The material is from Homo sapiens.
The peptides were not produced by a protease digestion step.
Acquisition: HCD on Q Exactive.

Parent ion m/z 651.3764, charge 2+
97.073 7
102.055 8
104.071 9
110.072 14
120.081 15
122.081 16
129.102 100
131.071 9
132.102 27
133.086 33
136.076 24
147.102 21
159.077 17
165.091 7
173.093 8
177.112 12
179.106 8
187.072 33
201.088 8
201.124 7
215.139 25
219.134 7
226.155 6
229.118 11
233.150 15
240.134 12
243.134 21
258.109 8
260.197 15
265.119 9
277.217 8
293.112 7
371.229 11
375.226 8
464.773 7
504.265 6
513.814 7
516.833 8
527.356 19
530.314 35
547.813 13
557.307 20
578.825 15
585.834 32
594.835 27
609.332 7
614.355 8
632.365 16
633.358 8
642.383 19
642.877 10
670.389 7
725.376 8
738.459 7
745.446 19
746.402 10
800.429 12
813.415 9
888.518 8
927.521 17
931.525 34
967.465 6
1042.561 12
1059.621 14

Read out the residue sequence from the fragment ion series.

The precursor has m/z 651.3764 and charge 2+, which gives a neutral mass of 1300.738 Da.

y ladder, read from the C-terminal end, beginning with water plus a proton (19.018):
y1 132.102: +113.084 = L/I
y2 260.197: +128.095 = K
y3 375.226: +115.029 = D
y4 504.265: +129.039 = E
y5 632.365: +128.100 = K
y6 745.446: +113.081 = L/I
y7 931.525: +186.079 = W
y8 1059.621: +128.096 = K
From the final y ion to the full peptide (MH+): 242.12 = a gap (could be E + L/I, or K + N, in either order)

The b-ion series, read from the N-terminus, with a start of 1.007 (one proton):
b2 243.134: +242.127 = a gap (could be E + L/I, or K + N, in either order)
b3 371.229: +128.095 = K
b4 557.307: +186.078 = W
b5 670.389: +113.082 = L/I
b7 927.521: +257.132 = a gap (could be A + W, or E + K, or R + T, in either order)
b8 1042.561: +115.040 = D
Between the last b ion and the whole peptide (MH+ - H2O): 241.17 = a gap (could be K + L/I, in either order)

Together the steps give {242.127}KWLKEDKL, with each open stretch written as its mass. Mass does not tell L from I, so L stands for either.

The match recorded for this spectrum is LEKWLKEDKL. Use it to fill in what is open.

242.127: LE, 242.127 by calculation
The peptide's calculated mass is 1300.739 Da.

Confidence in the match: almost certain
Ion assignments: 102.055 -> imm(E), 132.102 -> y1, 215.139 -> a2, 243.134 -> b2, 260.197 -> y2, 371.229 -> b3, 375.226 -> y3, 504.265 -> y4, 530.314 -> y8 2+, 557.307 -> b4, 585.834 -> b9 2+, 594.835 -> y9 2+, 614.355 -> y5-H2O, 632.365 -> y5, 670.389 -> b5, 745.446 -> y6, 927.521 -> b7, 931.525 -> y7, 1042.561 -> b8, 1059.621 -> y8